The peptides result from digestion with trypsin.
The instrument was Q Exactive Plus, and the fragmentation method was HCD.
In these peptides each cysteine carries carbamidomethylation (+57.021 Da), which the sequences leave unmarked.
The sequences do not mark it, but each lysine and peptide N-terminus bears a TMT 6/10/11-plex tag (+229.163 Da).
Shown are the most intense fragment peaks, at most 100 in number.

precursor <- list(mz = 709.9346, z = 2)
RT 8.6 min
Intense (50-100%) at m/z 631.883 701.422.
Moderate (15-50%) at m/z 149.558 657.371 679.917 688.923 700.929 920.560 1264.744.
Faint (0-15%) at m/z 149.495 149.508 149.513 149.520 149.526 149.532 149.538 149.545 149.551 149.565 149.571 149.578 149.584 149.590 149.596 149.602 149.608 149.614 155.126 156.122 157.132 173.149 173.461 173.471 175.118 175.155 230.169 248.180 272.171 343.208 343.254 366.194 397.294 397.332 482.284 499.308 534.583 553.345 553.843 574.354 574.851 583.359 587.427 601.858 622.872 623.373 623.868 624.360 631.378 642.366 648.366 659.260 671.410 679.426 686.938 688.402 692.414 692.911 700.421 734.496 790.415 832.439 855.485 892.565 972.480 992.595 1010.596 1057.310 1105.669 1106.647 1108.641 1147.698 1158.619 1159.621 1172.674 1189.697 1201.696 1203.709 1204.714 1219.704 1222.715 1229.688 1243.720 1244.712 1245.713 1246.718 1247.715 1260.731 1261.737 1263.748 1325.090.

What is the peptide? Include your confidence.
KFGEARPR
Assignment confidence: highly likely

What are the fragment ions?
175.118 y(1); 272.171 y(2); 499.308 y(4); 832.439 y(7); 587.427 b(1); 734.496 b(2); 920.560 b(4); 1147.698 b(6); 574.354 b(6) 2+; 622.872 b(7) 2+; 482.284 y(4)-NH3; 892.565 a(4); 700.929 precursor-H2O 2+; 701.422 precursor-NH3 2+; 230.169 intact tag; 574.851 b(6) 2+ 13C; 623.373 b(7) 2+ 13C

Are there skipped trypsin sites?
Missed sites: 1, after K1.

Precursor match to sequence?
The calculated m/z comes out at 709.9353, for an error of -0.9 ppm.

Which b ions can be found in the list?
b1, b2, b4, b6 and b7.

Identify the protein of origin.
Putative GTP binding protein (CTHT_0061230, G0SF92, Chaetomium thermophilum), residues 303 to 310.